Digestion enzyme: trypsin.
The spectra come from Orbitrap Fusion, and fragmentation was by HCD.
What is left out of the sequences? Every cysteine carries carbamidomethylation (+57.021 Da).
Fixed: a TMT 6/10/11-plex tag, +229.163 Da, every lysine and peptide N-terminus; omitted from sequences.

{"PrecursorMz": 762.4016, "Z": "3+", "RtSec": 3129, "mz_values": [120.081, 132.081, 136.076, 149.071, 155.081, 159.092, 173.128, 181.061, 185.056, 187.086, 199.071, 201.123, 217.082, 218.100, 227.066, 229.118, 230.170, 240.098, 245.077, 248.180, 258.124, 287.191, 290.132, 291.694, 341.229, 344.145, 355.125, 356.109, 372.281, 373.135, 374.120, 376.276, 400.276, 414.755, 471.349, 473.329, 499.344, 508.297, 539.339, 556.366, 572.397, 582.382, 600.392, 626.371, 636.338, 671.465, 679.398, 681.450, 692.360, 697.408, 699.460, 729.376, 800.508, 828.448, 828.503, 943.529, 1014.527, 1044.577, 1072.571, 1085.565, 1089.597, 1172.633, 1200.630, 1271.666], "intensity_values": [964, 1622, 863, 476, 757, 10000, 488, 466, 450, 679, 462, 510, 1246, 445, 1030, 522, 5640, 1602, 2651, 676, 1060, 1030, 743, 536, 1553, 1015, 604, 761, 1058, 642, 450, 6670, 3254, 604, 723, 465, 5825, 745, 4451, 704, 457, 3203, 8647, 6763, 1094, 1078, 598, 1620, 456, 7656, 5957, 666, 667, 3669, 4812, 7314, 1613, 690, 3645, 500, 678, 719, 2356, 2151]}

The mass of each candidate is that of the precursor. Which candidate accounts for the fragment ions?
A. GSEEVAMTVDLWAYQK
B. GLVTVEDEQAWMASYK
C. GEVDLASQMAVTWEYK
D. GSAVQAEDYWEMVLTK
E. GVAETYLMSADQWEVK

B fits best.

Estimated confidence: near certain
Identified fragments: Y immonium 136.076, W immonium 159.092, VT-CO internal 173.128, VT internal 201.123, ED-CO internal 217.082, ED-H2O internal 227.066, VE internal 229.118, cleaved tag 230.170, ED internal 245.077, AW internal 258.124, b_1 287.191, VED internal 344.145, DEQ-H2O internal 355.125, EDE-H2O internal 356.109, a_2 372.281, DEQ internal 373.135, EDE internal 374.120, y_1 376.276, b_2 400.276, a_3 471.349, b_3 499.344, y_2 539.339, a_4 572.397, b_4-H2O 582.382, b_4 600.392, y_3 626.371, a_5 671.465, y_4-H2O 679.398, b_5-H2O 681.450, y_4 697.408, b_5 699.460, a_6 800.508, y_5 828.448, b_6 828.503, b_7 943.529, y_6 1014.527, a_8 1044.577, b_8 1072.571, y_7 1085.565, a_9 1172.633, b_9 1200.630, b_10 1271.666